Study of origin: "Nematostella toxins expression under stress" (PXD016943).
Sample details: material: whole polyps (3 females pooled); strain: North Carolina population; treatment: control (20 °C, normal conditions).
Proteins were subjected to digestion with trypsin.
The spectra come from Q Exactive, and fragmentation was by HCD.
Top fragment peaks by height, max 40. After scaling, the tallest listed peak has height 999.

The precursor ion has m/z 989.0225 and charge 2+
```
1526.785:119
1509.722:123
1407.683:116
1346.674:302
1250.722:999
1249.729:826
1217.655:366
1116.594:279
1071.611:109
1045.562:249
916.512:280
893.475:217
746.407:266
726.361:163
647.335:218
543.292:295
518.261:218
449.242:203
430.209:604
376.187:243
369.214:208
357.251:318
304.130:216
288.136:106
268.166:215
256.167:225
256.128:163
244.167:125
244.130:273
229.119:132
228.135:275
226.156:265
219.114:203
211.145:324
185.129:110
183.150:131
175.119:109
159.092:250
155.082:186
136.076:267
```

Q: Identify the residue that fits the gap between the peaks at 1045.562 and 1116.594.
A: The difference is 71.032, which corresponds to alanine (A), residue mass 71.037.

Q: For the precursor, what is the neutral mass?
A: 1976.030 Da, i.e. (m/z − 1.00728) × 2.

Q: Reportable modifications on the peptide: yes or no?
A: No modifications to list.

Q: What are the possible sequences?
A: AAIFDLETAEAVVNLDSAK (0.99)

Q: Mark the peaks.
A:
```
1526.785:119 unassigned
1509.722:123 unassigned
1407.683:116 unassigned
1346.674:302 y13
1250.722:999 unassigned
1249.729:826 unassigned
1217.655:366 y12
1116.594:279 y11
1071.611:109 unassigned
1045.562:249 y10
916.512:280 y9
893.475:217 unassigned
746.407:266 y7
726.361:163 unassigned
647.335:218 y6
543.292:295 unassigned
518.261:218 b5
449.242:203 unassigned
430.209:604 unassigned
376.187:243 internal IFD
369.214:208 unassigned
357.251:318 unassigned
304.130:216 unassigned
288.136:106 unassigned
268.166:215 unassigned
256.167:225 b3
256.128:163 unassigned
244.167:125 unassigned
244.130:273 unassigned
229.119:132 unassigned
228.135:275 unassigned
226.156:265 unassigned
219.114:203 unassigned
211.145:324 unassigned
185.129:110 unassigned
183.150:131 unassigned
175.119:109 unassigned
159.092:250 unassigned
155.082:186 unassigned
136.076:267 unassigned
```